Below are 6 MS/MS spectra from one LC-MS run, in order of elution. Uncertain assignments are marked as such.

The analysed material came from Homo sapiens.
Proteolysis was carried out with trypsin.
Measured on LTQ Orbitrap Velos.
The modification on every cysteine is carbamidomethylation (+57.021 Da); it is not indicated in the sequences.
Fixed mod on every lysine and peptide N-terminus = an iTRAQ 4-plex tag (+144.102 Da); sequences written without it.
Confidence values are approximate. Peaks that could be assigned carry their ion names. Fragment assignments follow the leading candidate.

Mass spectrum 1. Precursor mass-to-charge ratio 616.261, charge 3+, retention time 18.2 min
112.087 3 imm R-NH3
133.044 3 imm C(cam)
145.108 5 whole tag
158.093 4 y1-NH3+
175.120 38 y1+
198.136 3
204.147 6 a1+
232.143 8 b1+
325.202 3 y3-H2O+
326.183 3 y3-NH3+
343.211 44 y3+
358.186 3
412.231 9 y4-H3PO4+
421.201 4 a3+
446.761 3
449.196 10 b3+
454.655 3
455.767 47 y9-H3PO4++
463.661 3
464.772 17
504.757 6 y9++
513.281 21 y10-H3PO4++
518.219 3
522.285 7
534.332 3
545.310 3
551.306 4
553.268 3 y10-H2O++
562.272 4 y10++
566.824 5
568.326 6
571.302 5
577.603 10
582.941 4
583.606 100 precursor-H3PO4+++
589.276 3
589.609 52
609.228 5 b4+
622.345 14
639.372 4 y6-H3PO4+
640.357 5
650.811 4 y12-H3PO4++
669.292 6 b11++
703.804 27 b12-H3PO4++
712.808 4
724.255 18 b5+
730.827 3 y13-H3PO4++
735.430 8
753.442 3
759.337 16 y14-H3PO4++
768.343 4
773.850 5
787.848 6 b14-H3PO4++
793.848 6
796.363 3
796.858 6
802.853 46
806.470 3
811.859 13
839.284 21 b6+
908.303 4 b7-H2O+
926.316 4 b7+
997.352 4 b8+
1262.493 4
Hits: {"SGCCDDSALARS(ph)PAR": "99%"}

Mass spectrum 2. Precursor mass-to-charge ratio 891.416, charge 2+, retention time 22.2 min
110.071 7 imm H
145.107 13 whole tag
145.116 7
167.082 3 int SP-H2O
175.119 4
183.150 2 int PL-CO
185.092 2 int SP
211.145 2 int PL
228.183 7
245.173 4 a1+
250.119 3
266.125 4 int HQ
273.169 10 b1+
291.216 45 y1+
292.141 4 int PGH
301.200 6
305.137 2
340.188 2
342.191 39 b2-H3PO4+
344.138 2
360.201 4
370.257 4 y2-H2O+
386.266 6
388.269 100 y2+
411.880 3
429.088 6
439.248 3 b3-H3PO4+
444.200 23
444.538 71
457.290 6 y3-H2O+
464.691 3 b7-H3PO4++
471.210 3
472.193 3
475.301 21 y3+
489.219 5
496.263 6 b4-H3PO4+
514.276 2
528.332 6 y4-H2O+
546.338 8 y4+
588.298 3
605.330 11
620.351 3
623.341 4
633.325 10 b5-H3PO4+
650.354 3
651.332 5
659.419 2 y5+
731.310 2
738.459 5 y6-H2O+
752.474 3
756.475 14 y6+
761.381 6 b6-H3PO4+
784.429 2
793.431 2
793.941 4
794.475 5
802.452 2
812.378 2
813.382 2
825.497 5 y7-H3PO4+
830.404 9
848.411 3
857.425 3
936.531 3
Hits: {"QS(ph)PGHQS(ph)PLASPK": "99%"}

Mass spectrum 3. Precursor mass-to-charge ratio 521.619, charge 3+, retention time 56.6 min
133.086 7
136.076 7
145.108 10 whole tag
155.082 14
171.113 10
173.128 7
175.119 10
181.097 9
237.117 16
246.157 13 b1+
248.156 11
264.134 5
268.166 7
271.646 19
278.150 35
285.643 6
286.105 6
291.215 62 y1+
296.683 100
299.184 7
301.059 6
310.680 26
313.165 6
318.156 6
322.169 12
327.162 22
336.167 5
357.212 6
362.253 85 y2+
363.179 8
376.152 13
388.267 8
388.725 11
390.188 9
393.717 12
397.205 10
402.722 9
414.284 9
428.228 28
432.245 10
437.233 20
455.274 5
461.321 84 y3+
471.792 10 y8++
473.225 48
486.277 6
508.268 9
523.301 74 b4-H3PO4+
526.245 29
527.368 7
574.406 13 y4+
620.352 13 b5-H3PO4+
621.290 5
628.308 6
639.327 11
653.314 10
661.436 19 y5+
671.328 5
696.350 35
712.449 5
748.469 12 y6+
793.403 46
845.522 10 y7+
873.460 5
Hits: {"TPPT(ph)PPSSIVAK": "95%"}

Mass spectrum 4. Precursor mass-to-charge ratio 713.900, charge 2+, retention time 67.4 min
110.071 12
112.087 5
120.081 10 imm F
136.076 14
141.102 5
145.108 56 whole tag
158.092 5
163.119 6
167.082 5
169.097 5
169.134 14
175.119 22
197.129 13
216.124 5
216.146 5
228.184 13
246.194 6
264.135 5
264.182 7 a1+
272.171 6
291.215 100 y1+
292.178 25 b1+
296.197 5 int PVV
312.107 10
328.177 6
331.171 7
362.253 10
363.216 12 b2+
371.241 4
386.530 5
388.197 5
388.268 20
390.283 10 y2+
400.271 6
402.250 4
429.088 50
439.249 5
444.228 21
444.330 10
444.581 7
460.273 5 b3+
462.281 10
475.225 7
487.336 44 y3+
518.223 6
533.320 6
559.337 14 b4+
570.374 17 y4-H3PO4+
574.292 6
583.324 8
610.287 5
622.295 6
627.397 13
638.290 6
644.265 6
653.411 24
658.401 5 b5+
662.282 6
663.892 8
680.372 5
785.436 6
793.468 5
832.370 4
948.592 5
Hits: {"FAPVVTT(ph)PVK": "95%"}

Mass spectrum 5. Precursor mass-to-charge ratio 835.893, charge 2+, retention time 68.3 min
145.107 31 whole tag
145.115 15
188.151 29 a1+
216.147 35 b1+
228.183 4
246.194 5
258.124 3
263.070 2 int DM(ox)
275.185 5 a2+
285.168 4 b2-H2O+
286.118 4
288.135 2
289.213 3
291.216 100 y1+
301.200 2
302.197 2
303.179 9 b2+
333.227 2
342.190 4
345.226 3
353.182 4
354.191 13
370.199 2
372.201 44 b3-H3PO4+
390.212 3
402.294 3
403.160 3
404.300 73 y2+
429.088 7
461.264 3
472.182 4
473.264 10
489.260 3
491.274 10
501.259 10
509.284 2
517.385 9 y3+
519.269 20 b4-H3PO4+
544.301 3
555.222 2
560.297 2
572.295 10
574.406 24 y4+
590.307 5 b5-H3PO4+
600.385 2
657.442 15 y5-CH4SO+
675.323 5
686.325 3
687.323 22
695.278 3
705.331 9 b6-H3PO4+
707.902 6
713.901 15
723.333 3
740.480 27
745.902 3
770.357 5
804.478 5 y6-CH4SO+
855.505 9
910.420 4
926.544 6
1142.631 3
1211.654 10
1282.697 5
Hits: {"ASS(ph)FADM(ox)M(ox)GILK": "98%"}

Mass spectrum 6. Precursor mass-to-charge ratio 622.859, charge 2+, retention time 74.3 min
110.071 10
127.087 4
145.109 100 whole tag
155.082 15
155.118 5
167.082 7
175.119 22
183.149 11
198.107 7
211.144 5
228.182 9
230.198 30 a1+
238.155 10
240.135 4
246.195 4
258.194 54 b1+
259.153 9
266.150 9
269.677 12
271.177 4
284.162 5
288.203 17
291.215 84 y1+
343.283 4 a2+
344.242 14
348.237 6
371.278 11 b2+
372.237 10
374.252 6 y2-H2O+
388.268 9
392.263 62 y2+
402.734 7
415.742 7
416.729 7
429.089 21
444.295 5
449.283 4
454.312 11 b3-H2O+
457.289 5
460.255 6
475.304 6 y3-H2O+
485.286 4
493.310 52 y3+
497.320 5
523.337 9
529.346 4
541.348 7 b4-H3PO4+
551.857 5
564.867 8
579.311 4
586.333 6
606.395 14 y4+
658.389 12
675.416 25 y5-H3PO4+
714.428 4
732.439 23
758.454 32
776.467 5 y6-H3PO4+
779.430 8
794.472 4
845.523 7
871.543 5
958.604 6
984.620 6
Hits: {"LLTS(ph)ITTK": "65%", "LLT(ph)SITTK": "35%"}